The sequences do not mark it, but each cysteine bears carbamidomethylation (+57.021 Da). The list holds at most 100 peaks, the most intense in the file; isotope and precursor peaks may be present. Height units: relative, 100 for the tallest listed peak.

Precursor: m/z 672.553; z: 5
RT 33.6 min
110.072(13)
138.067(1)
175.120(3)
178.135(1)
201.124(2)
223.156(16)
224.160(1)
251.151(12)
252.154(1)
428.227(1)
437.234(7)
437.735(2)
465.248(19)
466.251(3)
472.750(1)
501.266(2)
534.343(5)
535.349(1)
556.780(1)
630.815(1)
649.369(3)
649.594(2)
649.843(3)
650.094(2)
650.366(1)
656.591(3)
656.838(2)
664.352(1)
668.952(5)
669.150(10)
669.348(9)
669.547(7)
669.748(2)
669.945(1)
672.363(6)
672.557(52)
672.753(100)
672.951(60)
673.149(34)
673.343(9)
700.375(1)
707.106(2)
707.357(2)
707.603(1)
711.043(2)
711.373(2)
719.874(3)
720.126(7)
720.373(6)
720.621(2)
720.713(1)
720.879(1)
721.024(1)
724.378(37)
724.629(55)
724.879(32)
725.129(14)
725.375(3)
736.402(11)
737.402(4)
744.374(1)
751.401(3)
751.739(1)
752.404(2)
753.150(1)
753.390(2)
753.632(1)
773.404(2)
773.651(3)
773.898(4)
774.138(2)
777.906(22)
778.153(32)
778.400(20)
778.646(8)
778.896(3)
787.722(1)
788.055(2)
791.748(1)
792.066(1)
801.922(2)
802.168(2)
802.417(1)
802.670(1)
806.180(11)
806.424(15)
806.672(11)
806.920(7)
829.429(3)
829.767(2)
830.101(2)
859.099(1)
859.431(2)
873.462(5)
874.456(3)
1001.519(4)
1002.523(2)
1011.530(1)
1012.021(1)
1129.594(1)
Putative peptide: HIVDTRQQEHIRSEKQIMQGAHSDFIVR [near certain, 99%]
Modifications: none
Elemental formula: C143H232N48O44S
Calculated mass: 3357.7113 Da
Intensity explained: 55%
Neutral mass: 3357.729 Da
Order taken from the database: H1-I2, V3-D4, T5-E9, H10-I17, F25-V27
What each peak is: [(672.75, "p^5+ isotope"), (672.95, "p^5+ 2nd isotope"), (672.56, "p^5+"), (673.15, "p^5+ 3rd isotope"), (465.25, "b4"), (223.16, "a2"), (806.42, "y14-H2O^2+"), (110.07, "immonium H"), (251.15, "b2"), (736.40, "y6"), (669.15, "p-NH3^5+"), (669.35, "p-NH3^5+ isotope"), (669.55, "p-NH3^5+ 2nd isotope"), (437.23, "y7^2+"), (806.92, "y14-H2O^2+ isotope"), (668.95, "p-H2O^5+"), (873.46, "y7"), (534.34, "y4"), (737.40, "y6 isotope"), (1001.52, "y9"), (829.43, "b21^3+"), (175.12, "y1"), (466.25, "b4 isotope"), (751.40, "y19^3+"), (649.37, "y5"), (829.77, "b21^3+ isotope"), (437.74, "y7^2+ isotope"), (669.75, "p-NH3^5+ 3rd isotope"), (1002.52, "y9 isotope"), (830.10, "b21^3+ 2nd isotope"), (501.27, "y9^2+"), (252.15, "b2 isotope"), (224.16, "a2 isotope"), (1129.59, "y10"), (535.35, "y4 isotope"), (751.74, "y19^3+ isotope"), (472.75, "y8^2+"), (428.23, "y7-H2O^2+"), (700.38, "b17^3+"), (556.78, "y10-NH3^2+"), (630.82, "y11^2+")]

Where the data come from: Sample from Homo sapiens. Peptides were generated by digestion with trypsin. These are HCD spectra.